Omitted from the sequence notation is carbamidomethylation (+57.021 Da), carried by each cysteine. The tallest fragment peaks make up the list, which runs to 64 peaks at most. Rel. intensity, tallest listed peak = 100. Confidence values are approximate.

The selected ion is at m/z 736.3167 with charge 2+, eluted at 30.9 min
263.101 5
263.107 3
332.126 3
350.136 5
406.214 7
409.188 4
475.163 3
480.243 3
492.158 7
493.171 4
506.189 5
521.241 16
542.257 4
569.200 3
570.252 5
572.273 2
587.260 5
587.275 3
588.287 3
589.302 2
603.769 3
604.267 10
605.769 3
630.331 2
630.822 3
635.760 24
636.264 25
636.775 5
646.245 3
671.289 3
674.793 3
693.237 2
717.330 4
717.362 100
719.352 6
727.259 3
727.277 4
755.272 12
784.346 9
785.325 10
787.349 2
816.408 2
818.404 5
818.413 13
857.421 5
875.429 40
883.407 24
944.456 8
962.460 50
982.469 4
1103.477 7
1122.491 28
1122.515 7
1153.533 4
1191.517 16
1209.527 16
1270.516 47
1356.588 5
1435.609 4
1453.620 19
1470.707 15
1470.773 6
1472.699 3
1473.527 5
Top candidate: DFSCSGTPVDCVK, very strong
Formula: C60H94N16O23S2
Theoretical neutral mass: 1470.6119 Da
Mass error: +4.7 ppm
Matched intensity: 50%
Bonds covered: 9 of 12
Protein: 5'-nucleotidase SurE (surE, A0A3M7TED2)
Protein positions: 67-79
Species: Chryseobacterium nematophagum
Precursor neutral mass: 1470.619 Da
Order not fixed by the main ion series: P8-V9, C11-K13
Marked peaks: 406.214 (y3 +CVK) | 521.241 (y4 +D) | 717.362 (y6 +PV) | 818.404 (y7 +T) | 875.429 (y8 +G) | 962.460 (y9 +S) | 1122.491 (y10 +C) | 1209.527 (y11 +S) | 1356.588 (y12 +F) | 263.101 (b2 +DF) | 350.136 (b3 +S) | 755.272 (b7) | 857.421 (y8-H2O) | 944.456 (y9-H2O) | 1191.517 (y11-H2O) | 332.126 (b3-H2O) | 492.158 (b4-H2O) | 727.277 (a7)
Further peaks fit a co-eluting peptide: ASSAGNVVFNNSM[Oxidation]R, 2+, precursor 735.34. Ions: 409.188 (y3) | 587.275 (b7) | 784.346 (y6) | 883.407 (y7)

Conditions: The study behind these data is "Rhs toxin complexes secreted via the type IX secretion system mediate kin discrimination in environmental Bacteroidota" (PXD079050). organism=Chryseobacterium nematophagum. Sample details: material: culture supernatant (secreted proteins); genotype: wild type; time: overnight culture; extract: TCA precipitation. The digestion used trypsin. MS/MS acquired on timsTOF HT.